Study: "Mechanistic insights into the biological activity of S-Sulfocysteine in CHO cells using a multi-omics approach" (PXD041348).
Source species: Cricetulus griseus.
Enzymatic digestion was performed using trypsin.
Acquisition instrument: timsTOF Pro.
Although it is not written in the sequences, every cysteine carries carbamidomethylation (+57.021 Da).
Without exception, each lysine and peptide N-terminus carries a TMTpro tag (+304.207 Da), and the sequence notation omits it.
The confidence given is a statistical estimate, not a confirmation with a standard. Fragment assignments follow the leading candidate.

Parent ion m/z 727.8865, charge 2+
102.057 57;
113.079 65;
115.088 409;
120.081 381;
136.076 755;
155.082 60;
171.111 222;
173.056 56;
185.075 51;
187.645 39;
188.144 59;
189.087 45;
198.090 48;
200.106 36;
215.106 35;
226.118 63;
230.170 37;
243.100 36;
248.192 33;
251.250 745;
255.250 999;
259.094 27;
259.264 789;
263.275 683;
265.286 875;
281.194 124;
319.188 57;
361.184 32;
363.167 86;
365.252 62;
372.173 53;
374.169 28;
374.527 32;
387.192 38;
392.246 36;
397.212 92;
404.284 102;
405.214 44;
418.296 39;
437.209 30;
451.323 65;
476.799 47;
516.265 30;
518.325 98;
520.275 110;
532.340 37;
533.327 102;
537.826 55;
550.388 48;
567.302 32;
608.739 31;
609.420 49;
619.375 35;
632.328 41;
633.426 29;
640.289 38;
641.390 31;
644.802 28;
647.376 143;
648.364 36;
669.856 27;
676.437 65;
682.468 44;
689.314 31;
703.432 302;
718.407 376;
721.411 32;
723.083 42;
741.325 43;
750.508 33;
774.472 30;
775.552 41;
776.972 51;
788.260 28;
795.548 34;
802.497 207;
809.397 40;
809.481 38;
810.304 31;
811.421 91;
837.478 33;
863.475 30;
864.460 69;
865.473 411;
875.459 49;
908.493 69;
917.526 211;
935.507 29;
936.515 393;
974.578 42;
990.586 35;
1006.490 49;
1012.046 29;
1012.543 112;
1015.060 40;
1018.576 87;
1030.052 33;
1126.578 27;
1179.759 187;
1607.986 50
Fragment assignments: y4 (437.209), b1 (418.296), b2 (533.327), b4 (703.432), b5 (802.497), b6 (917.526), b7 (1018.576), a7 (990.586), imm Y (136.076)
Possible sequences:
1. LDGLVDTPTGY (35%)